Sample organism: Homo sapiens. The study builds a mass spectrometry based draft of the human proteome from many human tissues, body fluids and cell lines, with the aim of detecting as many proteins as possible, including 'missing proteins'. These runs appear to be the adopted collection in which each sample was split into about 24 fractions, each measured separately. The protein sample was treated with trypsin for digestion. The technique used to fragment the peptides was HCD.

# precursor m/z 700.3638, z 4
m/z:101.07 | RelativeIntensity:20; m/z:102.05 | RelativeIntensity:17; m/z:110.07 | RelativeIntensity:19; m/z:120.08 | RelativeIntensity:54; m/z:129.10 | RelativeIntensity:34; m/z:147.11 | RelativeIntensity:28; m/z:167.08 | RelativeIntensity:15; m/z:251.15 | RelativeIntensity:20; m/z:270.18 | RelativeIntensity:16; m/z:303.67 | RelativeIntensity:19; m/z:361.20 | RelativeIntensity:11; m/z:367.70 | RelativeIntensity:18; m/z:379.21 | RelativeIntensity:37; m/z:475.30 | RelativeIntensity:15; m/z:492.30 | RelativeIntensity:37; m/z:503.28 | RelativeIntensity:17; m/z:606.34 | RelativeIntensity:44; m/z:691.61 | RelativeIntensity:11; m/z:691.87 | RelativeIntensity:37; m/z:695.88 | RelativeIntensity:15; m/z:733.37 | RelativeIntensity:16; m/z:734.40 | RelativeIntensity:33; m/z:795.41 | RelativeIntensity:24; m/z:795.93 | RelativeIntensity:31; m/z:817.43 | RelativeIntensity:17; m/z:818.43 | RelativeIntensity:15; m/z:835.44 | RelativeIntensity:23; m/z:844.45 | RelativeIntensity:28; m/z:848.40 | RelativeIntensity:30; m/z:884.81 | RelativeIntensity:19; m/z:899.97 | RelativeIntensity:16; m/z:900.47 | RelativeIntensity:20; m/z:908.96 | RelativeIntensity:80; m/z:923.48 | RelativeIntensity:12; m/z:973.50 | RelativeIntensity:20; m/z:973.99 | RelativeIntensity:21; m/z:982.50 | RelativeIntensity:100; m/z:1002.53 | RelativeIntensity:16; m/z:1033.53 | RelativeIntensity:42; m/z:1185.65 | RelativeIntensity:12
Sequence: HLQINQTFEELRLVTQDTENELK, 99%
Modifications: none
Elemental formula: C121H196N34O42
Calculated mass: 2797.4246 Da
Error: +0.5 ppm
Explained intensity: 79%
Bonds covered: 12 of 22
Stretches of unproven order: H1-L2, E10-Q16, T18-E19, N20-L22
Fragment assignments: b8 982.50, y15 2+ 908.96, Imm-F 120.08, b5 606.34, b17 2+ 1033.53, b3 379.21, b4 492.30, y1-H2O 129.10, b6 734.40, y7 848.40, y14 2+ 844.45, y1 147.11, b7 835.44, y16-NH3 2+ 973.99, Imm-Q 101.07, b2 251.15, y16-H2O 2+ 973.50, y15-NH3 2+ 900.47, b5 2+ 303.67, Imm-H 110.07, b6 2+ 367.70, b7-H2O 817.43, y4 503.28, Imm-E 102.05, y6 733.37, y15-H2O 2+ 899.97, b7-NH3 818.43, b3-H2O 361.20